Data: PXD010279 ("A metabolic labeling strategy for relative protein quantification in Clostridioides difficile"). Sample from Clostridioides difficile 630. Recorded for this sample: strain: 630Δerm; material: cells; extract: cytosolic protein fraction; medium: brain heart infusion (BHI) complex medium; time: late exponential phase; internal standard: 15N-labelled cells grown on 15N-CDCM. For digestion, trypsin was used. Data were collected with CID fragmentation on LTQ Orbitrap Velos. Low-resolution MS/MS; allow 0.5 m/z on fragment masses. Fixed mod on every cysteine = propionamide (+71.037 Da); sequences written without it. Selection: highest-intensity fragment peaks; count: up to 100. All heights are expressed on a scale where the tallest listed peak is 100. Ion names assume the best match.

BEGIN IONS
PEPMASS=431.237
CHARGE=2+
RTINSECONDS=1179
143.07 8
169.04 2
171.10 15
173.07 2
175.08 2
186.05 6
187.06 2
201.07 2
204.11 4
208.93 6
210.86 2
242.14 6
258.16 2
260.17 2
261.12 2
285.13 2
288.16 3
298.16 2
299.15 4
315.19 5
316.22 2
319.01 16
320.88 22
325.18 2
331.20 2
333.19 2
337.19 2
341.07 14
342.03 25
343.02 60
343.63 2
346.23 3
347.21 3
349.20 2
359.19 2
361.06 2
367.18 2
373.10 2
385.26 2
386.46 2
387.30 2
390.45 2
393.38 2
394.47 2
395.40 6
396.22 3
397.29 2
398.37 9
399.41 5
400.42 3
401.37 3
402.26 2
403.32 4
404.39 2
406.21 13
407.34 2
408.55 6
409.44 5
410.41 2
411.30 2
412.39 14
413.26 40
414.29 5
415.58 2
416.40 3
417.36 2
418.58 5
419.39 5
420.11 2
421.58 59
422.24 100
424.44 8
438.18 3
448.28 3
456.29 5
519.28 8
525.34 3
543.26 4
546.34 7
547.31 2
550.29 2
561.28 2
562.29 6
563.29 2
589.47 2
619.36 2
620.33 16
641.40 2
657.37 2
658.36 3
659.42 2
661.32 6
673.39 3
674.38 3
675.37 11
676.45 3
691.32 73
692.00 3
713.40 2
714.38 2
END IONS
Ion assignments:
a2 143.07
b2 171.10
y2 204.11
b3 242.14
y3 319.01
y4 406.21
y4 iso1 407.34
p-H2O++ 422.24
b5 456.29
y5 519.28
b6-H2O 525.34
b6 543.26
y6 620.33
b7 658.36
y7 691.32
Plausible peptides:
  AVATLSN[+0.9840]GK 0.99
Monoisotopic mass: 860.4603 Da
Intensity explained: 37%
Cleavages seen: 6 of 8
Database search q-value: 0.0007
Source protein: Dihydrolipoyl dehydrogenase (CD630_07230, Q189R5)
Protein positions: 244-252
Organism: Clostridioides difficile
Precursor neutral mass: 860.459 Da
Order not shown by the fragments: A1-V2, G8-K9